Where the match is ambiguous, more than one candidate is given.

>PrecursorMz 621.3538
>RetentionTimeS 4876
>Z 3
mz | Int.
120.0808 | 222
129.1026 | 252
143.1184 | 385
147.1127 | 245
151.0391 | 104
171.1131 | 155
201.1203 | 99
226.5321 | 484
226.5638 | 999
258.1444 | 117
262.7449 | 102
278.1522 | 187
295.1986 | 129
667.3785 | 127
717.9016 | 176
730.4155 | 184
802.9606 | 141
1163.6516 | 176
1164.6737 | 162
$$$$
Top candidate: SGIGITGLGTFKPELIMK
Posterior probability: 0.90
Also possible: none in contention
Mods: none; Backbone bonds with an ion: 7 of 17; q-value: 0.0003; Neutral mass: 1861.040 Da; Stretches of unproven order: S1-I3, G4-I5, G7-L8, G9-K12, P13-I16
Peak labels: {"Imm-F": 120.0808, "y1-H2O": 129.1026, "y1": 147.1127, "b3": 258.1444, "y2": 278.1522, "y12++": 667.3785, "y13++": 717.9016, "y6": 730.4155, "y15++": 802.9606, "y10": 1163.6516}

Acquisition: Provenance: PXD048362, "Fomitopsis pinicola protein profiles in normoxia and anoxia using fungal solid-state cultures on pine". organism=Fomitopsis pinicola. The protein sample was treated with trypsin for digestion. Instrument: Orbitrap Exploris 480.